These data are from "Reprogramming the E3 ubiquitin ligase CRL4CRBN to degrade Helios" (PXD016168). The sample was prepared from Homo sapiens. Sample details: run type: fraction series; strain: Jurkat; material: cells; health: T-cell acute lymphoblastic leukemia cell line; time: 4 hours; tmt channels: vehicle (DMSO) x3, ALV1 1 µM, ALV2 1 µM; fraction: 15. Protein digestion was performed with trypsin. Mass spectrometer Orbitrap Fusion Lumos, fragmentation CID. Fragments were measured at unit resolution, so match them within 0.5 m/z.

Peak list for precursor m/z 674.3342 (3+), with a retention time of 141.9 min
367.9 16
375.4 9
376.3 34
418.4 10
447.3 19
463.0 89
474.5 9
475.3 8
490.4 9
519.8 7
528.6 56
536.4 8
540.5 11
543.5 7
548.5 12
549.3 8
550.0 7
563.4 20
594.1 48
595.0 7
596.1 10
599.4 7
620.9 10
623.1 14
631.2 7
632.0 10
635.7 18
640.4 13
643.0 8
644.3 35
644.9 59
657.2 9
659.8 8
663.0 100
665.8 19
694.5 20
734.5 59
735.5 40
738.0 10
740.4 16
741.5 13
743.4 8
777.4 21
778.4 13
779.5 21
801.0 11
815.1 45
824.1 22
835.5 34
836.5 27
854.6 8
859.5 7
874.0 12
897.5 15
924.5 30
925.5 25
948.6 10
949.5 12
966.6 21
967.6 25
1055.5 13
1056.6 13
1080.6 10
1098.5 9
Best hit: [TMT6plex]-TAC[Carbamidomethyl]TNFMMTPYVVTR, probability 0.99
Molecular formula: C85[13C]4H142N21[15N]O25S3; Monoisotopic mass: 2019.9783 Da; Mass error: +1.2 ppm; Intensity explained: 35%; Cleavages seen: 6 of 14; Protein match: Mitogen-activated protein kinase 9 (MAPK9, P45984); Location: 175-189; Taxon: Homo sapiens; Observed mass: 2019.981 Da; Residues the ladder does not order: T1-N5, F6-M7, P10-Y11, V13-R15
What each peak is: 734.5 -> y6+ | 528.6 -> b7++ | 594.1 -> b8++ | 815.1 -> b12-H2O++ | 644.3 -> b9++ | 835.5 -> y7+ | 824.1 -> b12++ | 966.6 -> y8+ | 777.4 -> b5+ | 367.9 -> y6++ | 623.1 -> y10++ | 778.4 -> b5+ iso1 | 1055.5 -> b7+ | 949.5 -> y8-NH3+ | 1080.6 -> y9-NH3+ | 948.6 -> y8-H2O+ | 418.4 -> y7++ | 375.4 -> y3+ | 474.5 -> y4+